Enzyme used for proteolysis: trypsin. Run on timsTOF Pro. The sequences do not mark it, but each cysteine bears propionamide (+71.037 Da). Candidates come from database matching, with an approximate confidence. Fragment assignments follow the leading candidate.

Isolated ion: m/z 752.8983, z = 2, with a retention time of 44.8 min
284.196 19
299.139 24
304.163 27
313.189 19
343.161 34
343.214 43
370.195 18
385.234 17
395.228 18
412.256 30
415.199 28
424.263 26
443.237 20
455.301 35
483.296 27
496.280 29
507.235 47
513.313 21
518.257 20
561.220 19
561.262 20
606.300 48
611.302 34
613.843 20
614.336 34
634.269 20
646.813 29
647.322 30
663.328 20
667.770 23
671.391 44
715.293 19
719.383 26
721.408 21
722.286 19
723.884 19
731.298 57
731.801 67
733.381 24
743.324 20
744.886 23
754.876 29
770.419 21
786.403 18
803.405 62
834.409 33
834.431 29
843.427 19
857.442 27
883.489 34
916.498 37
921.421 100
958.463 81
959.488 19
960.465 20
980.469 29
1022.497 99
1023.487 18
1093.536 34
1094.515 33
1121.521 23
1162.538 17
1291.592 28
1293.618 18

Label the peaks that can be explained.
507.235 y(4); 606.300 y(5) +V; 719.383 y(6) +L; 834.409 y(7) +D; 1022.497 y(9) +TS; 1093.536 y(10) +A; 611.302 y(11) 2+ +Q; 646.813 y(12) 2+ +A; 284.196 b(3) +VLA; 412.256 b(4) +Q; 483.296 b(5) +A; 786.403 b(8) +TSD; 443.237 y(4)-CH4SO; 770.419 y(7)-CH4SO; 395.228 b(4)-NH3; 455.301 a(5); 313.189 int. LAQ

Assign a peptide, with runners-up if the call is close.
VLAQATSDLVNAM[+15.9949]R (0.99)
Probably mixed in: NVELQCLDADDAK [z=2] - 343.161 b(3); 634.269 y(6); 1162.538 y(10); 1291.592 y(11)